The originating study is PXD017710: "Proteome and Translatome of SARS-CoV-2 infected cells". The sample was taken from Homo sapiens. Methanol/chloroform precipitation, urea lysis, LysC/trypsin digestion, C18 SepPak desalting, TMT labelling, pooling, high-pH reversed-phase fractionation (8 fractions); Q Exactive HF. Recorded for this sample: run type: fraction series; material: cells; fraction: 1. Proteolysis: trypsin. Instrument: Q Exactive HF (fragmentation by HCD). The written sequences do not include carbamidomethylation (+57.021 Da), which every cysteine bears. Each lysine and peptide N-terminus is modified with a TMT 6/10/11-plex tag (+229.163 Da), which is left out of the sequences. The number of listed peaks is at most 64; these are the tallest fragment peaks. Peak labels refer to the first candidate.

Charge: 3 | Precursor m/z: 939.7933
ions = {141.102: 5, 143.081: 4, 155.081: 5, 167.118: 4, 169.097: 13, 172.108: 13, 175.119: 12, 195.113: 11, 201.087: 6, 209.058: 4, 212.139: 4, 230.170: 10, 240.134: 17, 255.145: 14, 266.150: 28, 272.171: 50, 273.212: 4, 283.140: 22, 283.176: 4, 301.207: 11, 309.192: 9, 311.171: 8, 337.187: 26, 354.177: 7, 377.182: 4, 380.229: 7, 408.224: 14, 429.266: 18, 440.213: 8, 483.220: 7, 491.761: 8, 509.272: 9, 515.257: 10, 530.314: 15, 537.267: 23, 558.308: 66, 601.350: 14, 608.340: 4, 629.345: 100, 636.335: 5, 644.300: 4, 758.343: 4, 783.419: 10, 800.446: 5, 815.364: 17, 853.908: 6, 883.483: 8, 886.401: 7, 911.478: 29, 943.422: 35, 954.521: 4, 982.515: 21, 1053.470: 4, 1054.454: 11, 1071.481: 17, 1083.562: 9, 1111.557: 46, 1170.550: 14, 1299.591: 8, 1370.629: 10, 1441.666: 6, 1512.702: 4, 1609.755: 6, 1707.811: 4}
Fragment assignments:
175.119: y1 +R
272.171: y2 +P
515.257: y4 +NE
644.300: y5 +E
758.343: y6 +N
815.364: y7 +G
886.401: y8 +A
943.422: y9 +G
1071.481: y10 +Q
1170.550: y11 +V
1299.591: y12 +E
1370.629: y13 +A
1441.666: y14 +A
1512.702: y15 +A
1609.755: y16 +P
853.908: y17(2+) +P
301.207: b1 +A
429.266: b2 +Q
558.308: b3 +E
629.345: b4 +A
783.419: b6 +PG
911.478: b7 +Q
982.515: b8 +A
1111.557: b9 +E
255.145: y2-NH3
1053.470: y10-H2O
1054.454: y10-NH3
273.212: a1
530.314: a3
601.350: a4
883.483: a7
954.521: a8
1083.562: a9
141.102: AP-CO internal
143.081: AA internal
155.081: PG internal
167.118: PP-CO internal
169.097: AP internal
195.113: PP internal
201.087: EA internal
240.134: PAA internal
266.150: PPA internal
283.140: PGQ internal
311.171: PAAA internal
337.187: PPAA internal
354.177: APGQ internal
408.224: PPAAA internal
440.213: PAAAE internal
483.220: PGQAE internal
537.267: PPAAAE internal
230.170: intact tag
Ranked matches:
#1 AQEAPGQAEPPAAAEVQGAGNENEPR 99%
PTMs: only the fixed ones
Molecular formula: C114[13C]4H186N35[15N]O44
Error: +1.9 ppm
Explained intensity: 91%
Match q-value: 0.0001
Species: Homo sapiens